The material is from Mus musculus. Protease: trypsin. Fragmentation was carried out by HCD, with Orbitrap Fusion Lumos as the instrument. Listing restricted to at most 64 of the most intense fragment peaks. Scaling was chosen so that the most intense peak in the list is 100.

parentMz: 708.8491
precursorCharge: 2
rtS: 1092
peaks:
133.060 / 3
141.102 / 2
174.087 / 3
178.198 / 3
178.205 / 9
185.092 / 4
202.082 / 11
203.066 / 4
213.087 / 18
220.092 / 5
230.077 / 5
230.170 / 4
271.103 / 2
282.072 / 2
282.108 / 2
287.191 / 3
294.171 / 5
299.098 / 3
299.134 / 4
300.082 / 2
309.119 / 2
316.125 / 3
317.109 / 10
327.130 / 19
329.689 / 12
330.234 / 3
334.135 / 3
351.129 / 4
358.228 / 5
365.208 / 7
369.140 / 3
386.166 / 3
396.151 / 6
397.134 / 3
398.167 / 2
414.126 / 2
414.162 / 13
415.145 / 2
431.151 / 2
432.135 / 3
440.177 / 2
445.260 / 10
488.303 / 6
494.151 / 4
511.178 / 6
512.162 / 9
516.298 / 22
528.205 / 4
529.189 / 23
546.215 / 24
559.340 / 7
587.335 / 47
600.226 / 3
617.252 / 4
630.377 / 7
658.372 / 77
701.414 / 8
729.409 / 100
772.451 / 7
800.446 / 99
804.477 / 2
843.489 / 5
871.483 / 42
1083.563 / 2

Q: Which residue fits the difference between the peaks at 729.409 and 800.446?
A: Observed difference: 71.037. Matching residue: alanine (A). Residue mass: 71.037.

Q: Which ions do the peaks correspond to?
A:
133.060,y1 +N
220.092,y2 +S
334.135,y3 +N
546.215,y5 +PD
617.252,y6 +A
287.191,b1 +(tmt)-G
358.228,b2 +A
445.260,b3 +S
516.298,b4 +A
587.335,b5 +A
658.372,b6 +A
729.409,b7 +A
800.446,b8 +A
871.483,b9 +A
1083.563,b11 +PD
202.082,y2-H2O
203.066,y2-NH3
316.125,y3-H2O
317.109,y3-NH3
431.151,y4-H2O
432.135,y4-NH3
528.205,y5-H2O
529.189,y5-NH3
600.226,y6-NH3
330.234,a2
488.303,a4
559.340,a5
630.377,a6
701.414,a7
772.451,a8
843.489,a9
185.092,int. PD-CO
213.087,int. PD
230.077,int. DN
327.130,int. PDN
398.167,int. APDN
414.162,int. PDNS
230.170,whole tag

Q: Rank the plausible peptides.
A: (tmt)-GASAAAAAAPDNSN
Estimated confidence: firm, 99%
Other candidates: -

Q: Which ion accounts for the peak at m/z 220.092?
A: At m/z 220.092 the ion is y2, which denotes the last 2 residues (SN), charge 1+.

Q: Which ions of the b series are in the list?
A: b1, b2, b3, b4, b5, b6, b7, b8, b9 and b11.

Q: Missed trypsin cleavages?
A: None.

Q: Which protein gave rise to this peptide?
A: Selenide, water dikinase 2 (Sephs2, P97364), residues 432 to 445.